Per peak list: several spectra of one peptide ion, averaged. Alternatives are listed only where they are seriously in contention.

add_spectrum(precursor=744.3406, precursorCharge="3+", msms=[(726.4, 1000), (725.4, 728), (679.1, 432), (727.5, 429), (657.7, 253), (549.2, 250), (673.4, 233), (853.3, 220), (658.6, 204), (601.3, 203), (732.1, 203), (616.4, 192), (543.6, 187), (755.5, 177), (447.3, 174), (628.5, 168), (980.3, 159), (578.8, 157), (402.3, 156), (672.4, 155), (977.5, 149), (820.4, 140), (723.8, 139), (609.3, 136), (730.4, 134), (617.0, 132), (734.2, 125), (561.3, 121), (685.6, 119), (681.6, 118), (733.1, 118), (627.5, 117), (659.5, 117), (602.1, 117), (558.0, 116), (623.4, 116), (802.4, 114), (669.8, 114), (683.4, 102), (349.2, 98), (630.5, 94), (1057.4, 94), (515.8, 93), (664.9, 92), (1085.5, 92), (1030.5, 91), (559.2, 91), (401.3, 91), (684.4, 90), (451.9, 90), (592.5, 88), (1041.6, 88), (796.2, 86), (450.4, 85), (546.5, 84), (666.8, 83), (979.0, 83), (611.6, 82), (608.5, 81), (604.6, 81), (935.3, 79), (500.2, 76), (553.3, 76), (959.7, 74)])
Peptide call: (me2)-LFLFPSSPISGGFGSEGS(ph)T(ph)K(me2) (fair); alternatively (me2)-LFLFPSSPISGGFGS(ph)EGS(ph)TK(me2) (speculative); alternatively (me2)-LFLFPSSPISGGFGS(ph)EGST(ph)K(me2) (speculative)
Positional isomers that this scan does not fully resolve.
Ions assigned for the first candidate: b3 = 402.3, b4 = 549.2, y10++ = 558.0, y11++ = 601.3, b12++ = 616.4, y12++ or y13-H3PO4++ = 657.7, y6 = 796.2, b7 = 820.4, y7 = 853.3, b9 = 1030.5, y9 = 1057.4

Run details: The material is from Arabidopsis thaliana. Peptide fragmentation: CID. Fragment m/z values are accurate only to about 0.5.